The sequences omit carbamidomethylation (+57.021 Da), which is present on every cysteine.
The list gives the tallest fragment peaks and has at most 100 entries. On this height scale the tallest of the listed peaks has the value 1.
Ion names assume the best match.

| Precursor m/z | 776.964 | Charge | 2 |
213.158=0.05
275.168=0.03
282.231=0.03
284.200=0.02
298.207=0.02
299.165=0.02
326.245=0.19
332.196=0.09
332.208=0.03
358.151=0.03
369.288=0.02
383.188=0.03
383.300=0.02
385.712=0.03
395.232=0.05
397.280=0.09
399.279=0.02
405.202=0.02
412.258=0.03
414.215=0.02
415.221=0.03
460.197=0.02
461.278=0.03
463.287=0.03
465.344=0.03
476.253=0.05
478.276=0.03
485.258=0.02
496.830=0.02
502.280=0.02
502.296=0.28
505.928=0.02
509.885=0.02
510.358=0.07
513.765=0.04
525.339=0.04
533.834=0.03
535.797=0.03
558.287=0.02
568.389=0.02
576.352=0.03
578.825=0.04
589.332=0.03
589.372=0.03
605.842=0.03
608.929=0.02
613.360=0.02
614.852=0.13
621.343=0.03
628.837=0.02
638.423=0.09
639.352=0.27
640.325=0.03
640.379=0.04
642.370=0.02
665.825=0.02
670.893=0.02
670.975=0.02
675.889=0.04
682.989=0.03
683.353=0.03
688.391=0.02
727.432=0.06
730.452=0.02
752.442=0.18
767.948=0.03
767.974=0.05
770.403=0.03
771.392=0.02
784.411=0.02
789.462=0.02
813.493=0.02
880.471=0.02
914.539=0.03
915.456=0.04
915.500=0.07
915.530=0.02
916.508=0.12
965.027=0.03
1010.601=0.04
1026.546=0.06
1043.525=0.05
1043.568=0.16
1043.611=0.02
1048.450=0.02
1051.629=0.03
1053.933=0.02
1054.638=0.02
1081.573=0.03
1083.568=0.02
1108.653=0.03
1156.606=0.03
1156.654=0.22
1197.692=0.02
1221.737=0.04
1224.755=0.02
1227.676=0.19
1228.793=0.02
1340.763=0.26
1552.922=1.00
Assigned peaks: 213.158: b(2) | 275.168: y(2) | 326.245: b(3) | 332.196: y(3) | 369.288: a(4) | 397.280: b(4) | 414.215: internal YIH | 476.253: internal ALQY | 502.296: y(5) | 510.358: b(5) | 513.765: y(9)-NH3++ | 578.825: y(10)++ | 605.842: y(11)-NH3++ | 638.423: b(6) | 639.352: y(6) | 670.893: y(12)++ | 727.432: y(13)++ | 752.442: y(7) | 767.948: prec-H2O++ | 915.500: y(8) | 1026.546: y(9)-NH3 | 1043.568: y(9) | 1051.629: b(9) | 1108.653: b(10) | 1156.654: y(10) | 1221.737: b(11) | 1227.676: y(11) | 1340.763: y(12) | 1552.922: prec
Candidates, best first:
  VLIALQYIHGIGQK: near certain
Theoretical neutral mass: 1551.9137 Da | Share of listed intensity explained: 64% | Source protein: Small ribosomal subunit protein uS13 (rpsM, B8H4F6) | Residues: 15-28 | Taxon: Caulobacter vibrioides

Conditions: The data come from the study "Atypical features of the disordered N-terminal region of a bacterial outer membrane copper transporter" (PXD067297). The sample originates from Caulobacter vibrioides NA1000. Conditions of this sample: strain: NA1000; medium: PYE. Proteins were cut into peptides with trypsin. These spectra were measured on timsTOF Pro.